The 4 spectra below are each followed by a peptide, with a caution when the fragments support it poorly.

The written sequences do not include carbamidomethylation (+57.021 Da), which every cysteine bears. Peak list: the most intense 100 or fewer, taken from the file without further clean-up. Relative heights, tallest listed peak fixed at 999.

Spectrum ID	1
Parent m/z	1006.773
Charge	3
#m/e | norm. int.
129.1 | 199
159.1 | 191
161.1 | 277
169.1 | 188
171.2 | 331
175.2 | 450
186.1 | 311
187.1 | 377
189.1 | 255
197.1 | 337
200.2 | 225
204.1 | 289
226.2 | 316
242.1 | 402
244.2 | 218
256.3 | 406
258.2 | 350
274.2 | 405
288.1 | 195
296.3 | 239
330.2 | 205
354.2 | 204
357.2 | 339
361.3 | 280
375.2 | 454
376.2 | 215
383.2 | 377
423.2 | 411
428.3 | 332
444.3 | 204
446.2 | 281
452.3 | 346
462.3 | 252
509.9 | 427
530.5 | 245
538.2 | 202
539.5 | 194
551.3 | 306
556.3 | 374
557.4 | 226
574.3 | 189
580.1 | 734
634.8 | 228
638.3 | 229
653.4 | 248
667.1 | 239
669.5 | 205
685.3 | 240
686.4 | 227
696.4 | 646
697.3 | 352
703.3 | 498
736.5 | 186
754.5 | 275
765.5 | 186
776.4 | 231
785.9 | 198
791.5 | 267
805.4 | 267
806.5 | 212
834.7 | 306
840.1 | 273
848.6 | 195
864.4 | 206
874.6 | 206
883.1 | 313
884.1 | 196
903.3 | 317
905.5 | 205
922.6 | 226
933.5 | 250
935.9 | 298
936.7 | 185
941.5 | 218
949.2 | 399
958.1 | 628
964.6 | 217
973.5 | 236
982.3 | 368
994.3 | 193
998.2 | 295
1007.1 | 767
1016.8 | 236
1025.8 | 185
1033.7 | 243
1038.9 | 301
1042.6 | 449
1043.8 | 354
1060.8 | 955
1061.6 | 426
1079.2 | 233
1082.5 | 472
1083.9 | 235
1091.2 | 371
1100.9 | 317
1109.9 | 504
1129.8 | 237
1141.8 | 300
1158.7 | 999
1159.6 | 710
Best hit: TSADAQEPASPVVSPQQS[Phospho]PPTS[Phospho]PHTWR
Probability correct: 75%
Other contenders: TSADAQEPASPVVS[Phospho]PQQSPPTS[Phospho]PHTWR, 20%
Localization is not certain.
Ions assigned (best match): 159.1 imm(W), 161.1 a2, 175.2 y1, 189.1 b2, 361.3 y2, 375.2 b4, 444.3 y3-H2O, 446.2 b5, 462.3 y3, 574.3 b6, 685.3 b7-H2O, 696.4 y5, 697.3 y5 isotope, 703.3 b7, 765.5 y6-H3PO4, 840.1 y13++, 941.5 b10-NH3, 964.6 y7, 982.3 y16++ or y17-H3PO4++, 1109.9 y19++, 1158.7 y20++ or y9

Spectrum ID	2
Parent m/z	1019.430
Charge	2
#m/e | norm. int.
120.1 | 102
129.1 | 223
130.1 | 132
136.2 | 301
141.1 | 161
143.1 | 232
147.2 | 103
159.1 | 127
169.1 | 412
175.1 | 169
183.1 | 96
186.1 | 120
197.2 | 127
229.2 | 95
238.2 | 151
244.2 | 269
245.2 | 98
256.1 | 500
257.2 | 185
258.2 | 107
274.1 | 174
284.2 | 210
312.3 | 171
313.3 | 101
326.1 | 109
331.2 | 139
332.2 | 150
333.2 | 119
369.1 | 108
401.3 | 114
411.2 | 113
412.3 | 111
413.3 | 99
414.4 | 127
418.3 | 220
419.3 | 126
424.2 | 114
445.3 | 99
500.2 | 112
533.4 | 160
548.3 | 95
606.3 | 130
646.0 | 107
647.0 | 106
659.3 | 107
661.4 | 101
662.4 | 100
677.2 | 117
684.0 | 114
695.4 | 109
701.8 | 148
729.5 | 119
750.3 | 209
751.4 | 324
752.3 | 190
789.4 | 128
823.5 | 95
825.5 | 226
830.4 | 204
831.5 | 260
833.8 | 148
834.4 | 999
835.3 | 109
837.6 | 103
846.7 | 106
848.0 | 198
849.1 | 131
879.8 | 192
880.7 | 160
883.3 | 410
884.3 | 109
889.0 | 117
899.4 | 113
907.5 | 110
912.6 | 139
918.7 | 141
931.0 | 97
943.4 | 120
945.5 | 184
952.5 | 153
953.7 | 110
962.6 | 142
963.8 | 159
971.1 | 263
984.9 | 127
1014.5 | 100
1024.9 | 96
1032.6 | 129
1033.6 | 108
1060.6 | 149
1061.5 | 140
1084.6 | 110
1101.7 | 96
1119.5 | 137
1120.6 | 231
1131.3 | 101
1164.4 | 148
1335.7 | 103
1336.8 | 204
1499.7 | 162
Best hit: WSPAYS[Phospho]FSSDSPLDSSPK
Probability correct: 90%
Other contenders: WSPAYSFS[Phospho]SDSPLDSSPK, 5%
Localization is not certain.
Explained intensity: 29%
Ions assigned (best match): 120.1 imm(F), 136.2 imm(Y), 147.2 y1, 244.2 y2, 256.1 b2-H2O, 274.1 b2, 331.2 y3, 401.3 y4-NH3, 418.3 y4, 424.2 b4-H2O, 533.4 y5, 830.4 y8, 834.4 y15++, 883.3 y16++, 945.5 y9, 1014.5 y10-H2O, 1032.6 y10, 1033.6 y10 isotope, 1119.5 y11, 1335.7 y13-H3PO4

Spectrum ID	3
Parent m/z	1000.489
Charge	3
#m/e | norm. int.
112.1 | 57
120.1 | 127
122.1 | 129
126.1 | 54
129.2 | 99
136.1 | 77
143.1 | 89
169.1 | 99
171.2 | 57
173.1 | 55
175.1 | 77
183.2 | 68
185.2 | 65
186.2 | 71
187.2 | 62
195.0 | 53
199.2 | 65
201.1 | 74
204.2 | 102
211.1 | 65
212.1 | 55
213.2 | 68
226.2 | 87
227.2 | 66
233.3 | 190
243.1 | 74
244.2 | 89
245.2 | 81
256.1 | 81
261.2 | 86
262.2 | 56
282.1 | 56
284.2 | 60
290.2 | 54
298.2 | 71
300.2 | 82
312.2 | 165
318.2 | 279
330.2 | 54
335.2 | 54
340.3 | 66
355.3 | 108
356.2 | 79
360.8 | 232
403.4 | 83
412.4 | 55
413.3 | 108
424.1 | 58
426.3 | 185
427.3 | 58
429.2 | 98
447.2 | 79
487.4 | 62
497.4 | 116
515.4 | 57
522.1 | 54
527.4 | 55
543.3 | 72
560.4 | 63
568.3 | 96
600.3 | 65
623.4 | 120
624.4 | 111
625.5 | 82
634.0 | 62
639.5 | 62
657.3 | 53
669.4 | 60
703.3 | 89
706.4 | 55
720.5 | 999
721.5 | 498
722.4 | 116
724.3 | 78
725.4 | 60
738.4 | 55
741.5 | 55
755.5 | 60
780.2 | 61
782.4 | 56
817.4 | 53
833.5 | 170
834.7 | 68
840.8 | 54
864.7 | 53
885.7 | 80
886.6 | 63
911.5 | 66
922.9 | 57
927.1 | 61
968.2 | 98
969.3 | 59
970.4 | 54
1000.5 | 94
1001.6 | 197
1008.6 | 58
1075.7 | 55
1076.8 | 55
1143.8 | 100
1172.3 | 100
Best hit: no reliable match

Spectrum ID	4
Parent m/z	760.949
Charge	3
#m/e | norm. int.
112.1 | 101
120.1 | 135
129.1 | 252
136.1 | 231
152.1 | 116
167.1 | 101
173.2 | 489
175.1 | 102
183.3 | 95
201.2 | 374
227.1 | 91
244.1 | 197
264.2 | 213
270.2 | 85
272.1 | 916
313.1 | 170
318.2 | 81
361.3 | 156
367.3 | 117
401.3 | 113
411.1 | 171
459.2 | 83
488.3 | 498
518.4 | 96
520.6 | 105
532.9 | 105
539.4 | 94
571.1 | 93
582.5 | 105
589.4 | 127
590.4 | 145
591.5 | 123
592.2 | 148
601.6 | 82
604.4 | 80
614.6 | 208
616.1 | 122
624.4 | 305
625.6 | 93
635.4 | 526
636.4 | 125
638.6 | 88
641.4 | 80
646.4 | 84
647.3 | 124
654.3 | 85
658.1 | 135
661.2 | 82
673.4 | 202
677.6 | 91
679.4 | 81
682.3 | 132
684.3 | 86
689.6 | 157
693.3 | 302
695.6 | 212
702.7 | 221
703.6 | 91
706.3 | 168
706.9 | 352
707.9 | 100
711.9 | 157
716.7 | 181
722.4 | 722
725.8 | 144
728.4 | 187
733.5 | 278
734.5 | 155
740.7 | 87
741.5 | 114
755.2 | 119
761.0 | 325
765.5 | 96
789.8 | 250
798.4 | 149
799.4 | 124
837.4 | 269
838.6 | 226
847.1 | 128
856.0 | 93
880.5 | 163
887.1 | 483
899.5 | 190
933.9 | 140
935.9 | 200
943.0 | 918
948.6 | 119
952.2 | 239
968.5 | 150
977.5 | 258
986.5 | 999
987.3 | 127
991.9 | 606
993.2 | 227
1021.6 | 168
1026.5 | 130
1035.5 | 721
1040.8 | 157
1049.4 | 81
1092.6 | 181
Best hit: LSSSDRYS[Phospho]DAS[Phospho]DDSFSEPR
Probability correct: 80%
Other contenders: LSSS[Phospho]DRYSDAS[Phospho]DDSFSEPR, 10%
Localization is not certain.
Ions assigned (best match): 120.1 imm(F), 136.1 imm(Y), 173.2 a2, 175.1 y1, 201.2 b2, 270.2 b3-H2O, 272.1 y2, 401.3 y3, 488.3 y4, 532.9 b10-H3PO4++, 604.4 y11-H3PO4++, 635.4 y5, 636.4 y5 isotope, 646.4 b6, 722.4 y6, 837.4 y7, 991.9 y17-H3PO4++, 1035.5 y18-H3PO4++, 1040.8 y17++

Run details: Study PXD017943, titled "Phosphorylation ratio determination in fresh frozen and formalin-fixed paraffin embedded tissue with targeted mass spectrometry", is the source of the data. Organism: Homo sapiens. Instrument used: Orbitrap Fusion Lumos. Low-resolution MS/MS; allow 0.5 m/z on fragment masses.